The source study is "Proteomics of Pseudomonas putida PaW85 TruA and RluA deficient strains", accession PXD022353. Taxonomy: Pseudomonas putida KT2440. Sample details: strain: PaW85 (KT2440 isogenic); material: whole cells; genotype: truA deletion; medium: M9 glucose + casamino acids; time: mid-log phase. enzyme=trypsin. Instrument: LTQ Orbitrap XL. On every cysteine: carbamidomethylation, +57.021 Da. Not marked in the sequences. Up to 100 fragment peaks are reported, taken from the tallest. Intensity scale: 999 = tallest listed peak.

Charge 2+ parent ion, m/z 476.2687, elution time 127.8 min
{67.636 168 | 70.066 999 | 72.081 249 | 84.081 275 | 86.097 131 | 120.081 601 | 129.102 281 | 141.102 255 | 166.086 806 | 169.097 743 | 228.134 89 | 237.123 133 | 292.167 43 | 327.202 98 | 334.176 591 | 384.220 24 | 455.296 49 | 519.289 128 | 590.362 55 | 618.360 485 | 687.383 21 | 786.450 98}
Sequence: YKGAVVPAF (prob. 99%)
Calculated monoisotopic mass: 950.5226 Da; Share of listed intensity explained: 89%; Backbone bonds with an ion: 5 of 8; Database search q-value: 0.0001; Protein match: Methionine ABC transporter, periplasmic binding protein (metQ, Q88RL7); Organism: Pseudomonas putida; Observed mass: 950.523 Da; Residues the ladder does not order: Y1-K2, G3-V5
Matched peaks: 70.066: Imm-P, 72.081: Imm-V, 84.081: Imm-K-NH3, 120.081: Imm-F, 141.102: internal PA-CO, 166.086: y1, 169.097: internal PA, 228.134: internal GAV, 237.123: y2, 292.167: b2, 327.202: internal GAVV, 334.176: y3, 519.289: b5, 590.362: a6, 618.360: b6, 786.450: b8